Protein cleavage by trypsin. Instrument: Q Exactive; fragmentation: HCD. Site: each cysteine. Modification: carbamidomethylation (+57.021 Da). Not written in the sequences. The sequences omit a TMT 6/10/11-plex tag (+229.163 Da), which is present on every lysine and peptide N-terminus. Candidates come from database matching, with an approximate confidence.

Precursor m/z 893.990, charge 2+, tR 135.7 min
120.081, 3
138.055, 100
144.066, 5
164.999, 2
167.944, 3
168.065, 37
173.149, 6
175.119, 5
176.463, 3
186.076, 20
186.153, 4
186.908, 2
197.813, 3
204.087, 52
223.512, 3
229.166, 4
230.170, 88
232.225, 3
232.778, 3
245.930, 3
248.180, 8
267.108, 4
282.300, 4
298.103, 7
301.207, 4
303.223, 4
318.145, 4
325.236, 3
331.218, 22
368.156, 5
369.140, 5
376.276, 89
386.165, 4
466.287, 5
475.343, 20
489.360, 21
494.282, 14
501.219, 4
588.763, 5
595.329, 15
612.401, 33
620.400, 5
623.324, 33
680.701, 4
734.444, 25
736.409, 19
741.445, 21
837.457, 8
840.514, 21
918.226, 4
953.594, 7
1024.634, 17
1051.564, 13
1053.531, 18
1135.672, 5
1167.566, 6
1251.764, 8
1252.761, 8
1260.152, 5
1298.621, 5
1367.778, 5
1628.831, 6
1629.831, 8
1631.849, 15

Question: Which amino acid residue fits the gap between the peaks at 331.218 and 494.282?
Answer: The match is tyrosine (Y): gap 163.064, residue mass 163.063.

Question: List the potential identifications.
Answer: TYELTTDNMLK - high, 99%

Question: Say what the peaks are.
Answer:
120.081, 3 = none
138.055, 100 = none
144.066, 5 = none
164.999, 2 = none
167.944, 3 = none
168.065, 37 = none
173.149, 6 = none
175.119, 5 = none
176.463, 3 = none
186.076, 20 = none
186.153, 4 = none
186.908, 2 = none
197.813, 3 = none
204.087, 52 = none
223.512, 3 = none
229.166, 4 = none
230.170, 88 = intact tag
232.225, 3 = none
232.778, 3 = none
245.930, 3 = none
248.180, 8 = none
267.108, 4 = none
282.300, 4 = none
298.103, 7 = none
301.207, 4 = none
303.223, 4 = a1
318.145, 4 = none
325.236, 3 = none
331.218, 22 = b1
368.156, 5 = none
369.140, 5 = none
376.276, 89 = y1
386.165, 4 = none
466.287, 5 = a2
475.343, 20 = none
489.360, 21 = y2
494.282, 14 = b2
501.219, 4 = none
588.763, 5 = none
595.329, 15 = a3
612.401, 33 = none
620.400, 5 = y3
623.324, 33 = b3
680.701, 4 = none
734.444, 25 = y4
736.409, 19 = b4
741.445, 21 = none
837.457, 8 = b5
840.514, 21 = none
918.226, 4 = none
953.594, 7 = none
1024.634, 17 = none
1051.564, 13 = y7
1053.531, 18 = b7
1135.672, 5 = none
1167.566, 6 = b8
1251.764, 8 = none
1252.761, 8 = none
1260.152, 5 = none
1298.621, 5 = b9
1367.778, 5 = none
1628.831, 6 = none
1629.831, 8 = none
1631.849, 15 = none

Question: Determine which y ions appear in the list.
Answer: y1, y2, y3, y4 and y7.

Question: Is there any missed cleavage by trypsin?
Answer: None.

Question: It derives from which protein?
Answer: E3 ubiquitin-protein ligase RNF213 (RNF213, Q63HN8), residues 2392 to 2402.

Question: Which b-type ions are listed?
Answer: b1, b2, b3, b4, b5, b7, b8 and b9.